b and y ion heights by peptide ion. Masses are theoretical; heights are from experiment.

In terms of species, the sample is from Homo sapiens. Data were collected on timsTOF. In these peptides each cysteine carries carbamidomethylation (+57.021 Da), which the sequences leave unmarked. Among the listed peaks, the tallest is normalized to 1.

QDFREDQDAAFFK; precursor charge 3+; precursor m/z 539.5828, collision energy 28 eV
294.1812 [0.312] y(2)
441.2496 [0.568] y(3)
460.1989 [0.335] b(7)++
512.2867 [0.523] y(4)
517.7123 [0.216] b(8)++
547.2623 [0.227] b(4)
553.2309 [0.307] b(9)++
583.3239 [0.631] y(5)
676.3049 [0.295] b(5)
687.3279 [1.000] y(11)++
698.3508 [0.341] y(6)
744.8413 [0.727] y(12)++
791.3318 [0.426] b(6)
941.4363 [0.284] y(8)
1070.4789 [0.494] y(9)

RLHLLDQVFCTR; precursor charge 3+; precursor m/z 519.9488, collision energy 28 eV
276.1666 [0.514] y(2)
317.2134 [0.662] b(5)++
374.7269 [1.000] b(6)++
407.2514 [0.662] b(3)
436.1973 [0.297] y(3)
438.7561 [0.939] b(7)++
520.3354 [0.392] b(4)
583.2657 [0.547] y(4)
633.4195 [0.318] b(5)
682.3341 [0.236] y(5)
748.4464 [0.365] b(6)
810.3927 [0.385] y(6)
876.5050 [0.750] b(7)
925.4196 [0.500] y(7)
975.5734 [0.338] b(8)
1038.5037 [0.493] y(8)

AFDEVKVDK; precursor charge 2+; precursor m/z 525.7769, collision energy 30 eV
219.1128 [0.197] b(2)
262.1397 [0.225] y(2)
334.1397 [0.157] b(3)
361.2082 [0.232] y(3)
463.1823 [0.256] b(4)
489.3031 [0.359] y(4)
562.2507 [0.185] b(5)
588.3715 [0.878] y(5)
717.4141 [0.185] y(6)
789.4141 [0.270] b(7)
832.4411 [1.000] y(7)
904.4411 [0.117] b(8)
979.5095 [0.277] y(8)

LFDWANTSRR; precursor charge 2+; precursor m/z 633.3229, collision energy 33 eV
519.2997 [0.339] y(4)
633.3031 [1.000] b(5)
633.3427 [0.596] y(5)
704.3798 [0.465] y(6)
890.4591 [0.558] y(7)
1091.5269 [0.618] b(9)
1152.5544 [0.169] y(9)

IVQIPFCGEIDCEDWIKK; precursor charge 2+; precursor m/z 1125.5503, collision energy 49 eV
341.2183 [0.839] b(3)
454.3024 [0.555] b(4)
551.3552 [1.000] b(5)
574.3712 [0.335] y(4)
689.3981 [0.432] y(5)
698.4236 [0.484] b(6)
978.4713 [0.335] y(7)

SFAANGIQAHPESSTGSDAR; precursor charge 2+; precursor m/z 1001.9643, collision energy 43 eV
505.2365 [0.864] y(5)
548.2463 [0.667] b(6)
780.3483 [0.515] y(8)
997.4850 [0.985] b(10)
1006.4436 [0.697] y(10)
1342.5981 [1.000] y(13)

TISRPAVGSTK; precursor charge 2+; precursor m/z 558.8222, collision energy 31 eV
215.1390 [0.202] b(2)
302.1711 [0.514] b(3)
335.1925 [1.000] y(3)
458.2722 [0.954] b(4)
491.2824 [0.826] y(5)
562.3195 [0.284] y(6)
626.3621 [0.816] b(6)
659.3723 [0.514] y(7)
725.4305 [0.477] b(7)
782.4519 [0.826] b(8)
815.4734 [0.358] y(8)
869.4839 [0.954] b(9)
902.5054 [0.605] y(9)
970.5316 [0.596] b(10)
1015.5895 [0.459] y(10)

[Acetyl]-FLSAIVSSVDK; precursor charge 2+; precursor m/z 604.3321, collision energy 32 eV
262.1397 [0.293] y(2)
303.1703 [0.427] b(2)
361.2082 [0.418] y(3)
390.2024 [0.220] b(3)
448.2402 [0.341] y(4)
535.2722 [0.181] y(5)
574.3235 [0.453] b(5)
634.3406 [0.203] y(6)
673.3920 [0.323] b(6)
747.4247 [0.129] y(7)
760.4240 [0.181] b(7)
818.4618 [0.341] y(8)
905.4938 [1.000] y(9)
1018.5779 [0.241] y(10)